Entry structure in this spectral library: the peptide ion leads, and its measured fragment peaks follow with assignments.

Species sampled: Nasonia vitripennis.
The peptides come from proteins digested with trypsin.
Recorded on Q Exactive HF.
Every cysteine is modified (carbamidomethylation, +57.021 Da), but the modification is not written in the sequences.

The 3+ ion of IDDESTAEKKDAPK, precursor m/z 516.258
110.071 15
126.055 16
129.102 80 y1-H2O+
136.075 5
138.054 15
144.065 7
147.112 23 y1+
175.119 8
183.112 19
186.076 7
200.139 23
201.123 21 a2+
214.863 6
217.081 8 internal-ES
218.149 9
228.134 17
229.093 14
229.117 21 b2+
231.062 6 internal-DD
244.166 28 y2+
302.459 7
315.203 15 y3+
378.212 7
506.772 19
507.264 26
508.250 5
558.323 6 y5+
593.303 7 y11-H2O++
602.309 18 y11++
616.400 6
659.828 48 y12++
702.409 21
703.423 7
708.335 21 y13-H2O++
708.835 26 y13-NH3++
717.341 100 y13++
732.390 7
803.425 20
815.449 9 y7+
886.485 9 y8+
Match probability: 99%

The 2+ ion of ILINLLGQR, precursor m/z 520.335
72.081 11
84.081 6
86.097 100 L/I immonium
110.071 4
120.081 12
129.102 9
130.086 3
133.086 4
136.075 9
147.112 5
157.097 10
167.055 8
173.128 4
175.118 10 y1+
185.164 3
187.143 5
199.180 55 a2+
205.100 12
227.175 36 b2+
228.133 7 internal-IN
233.095 4
249.158 3
299.061 17
301.059 5
341.216 7 internal-LIN
360.029 4
360.198 14 y3+
409.280 3
416.038 5
454.211 4
454.299 4 b4+
473.282 16 y4+
586.365 9 y5+
593.338 10
700.409 30 y6+
706.424 4
807.472 11
813.491 33 y7+
814.519 10
926.577 7 y8+
Match probability: 99%

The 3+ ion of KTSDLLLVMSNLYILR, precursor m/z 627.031
130.086 20
136.075 100 Y immonium
147.112 36
157.133 47
159.076 22
159.092 20 b3++
173.092 24
175.119 74 y1+
185.128 36
185.164 39 internal-LV-CO
187.143 25
199.179 30
200.139 24
201.087 24
201.123 61
213.159 19 internal-LV
215.139 23
233.164 19
244.164 35
249.159 30
288.204 27 y2+
299.138 20
401.286 29 y3+
417.214 19
530.297 22
545.289 23 b5+
564.350 85 y4+
658.378 73 b6+
677.439 28 y5+
680.383 22
771.458 100 b7+
791.480 47 y6+
868.497 25
870.530 56 b8+
871.519 22
878.508 94 y7+
927.465 34
932.460 21
992.532 23 y8-NH3+
1009.551 73 y8+
Match probability: 99%

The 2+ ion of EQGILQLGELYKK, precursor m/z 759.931
110.071 26
120.081 34
129.066 30
129.102 100 y1-H2O+
130.086 23 y1-NH3+
136.075 71 Y immonium
143.118 40 internal-GI-CO
147.112 45 y1+
169.097 29
169.133 28
171.112 40 internal-GI
175.118 27
197.128 33
240.097 40 b2-H2O+
242.149 25 internal-LQ
258.108 36 b2+
268.164 29
275.206 24 y2+
297.119 49 b3-H2O+
315.129 32 b3+
382.206 63
410.199 41 b4-H2O+
438.269 30 y3+
547.319 25
554.351 27
668.448 32
737.418 51 y6+
740.463 25
742.419 27
750.922 29 parent-H2O++
751.427 29 parent-H2O++ M+1
821.486 45
850.502 44 y7+
911.582 25
961.535 30 y8-NH3+
978.561 35 y8+
1021.606 29
1091.643 86 y9+
1107.708 27
1261.748 40 y11+
Match probability: 99%

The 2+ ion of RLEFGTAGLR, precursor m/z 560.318
84.045 20 E-H2O immonium
84.081 34
86.097 98 L/I immonium
101.071 23
102.055 16 E immonium
110.071 35
112.087 11 R-NH3 immonium
120.081 44 F immonium
129.102 71
130.086 15
136.075 39
143.118 36 internal-GL-CO
147.112 25
157.109 16 y1-H2O+
158.092 14 y1-NH3+
171.112 36 internal-GL
173.128 11
175.118 59 y1+
187.144 14
197.128 11
215.138 12
283.144 16
300.156 11
399.235 14 b3+
519.241 13
543.242 21
551.314 17 parent-H2O++
551.803 100 parent-NH3++
632.323 14
642.323 14
706.360 14
721.394 18 y7+
819.446 15
832.427 21 b8+
850.441 11 y8+
917.513 11 a9+
945.512 19 b9+
948.488 19
963.517 12 y9+
1019.510 11
Match probability: 99%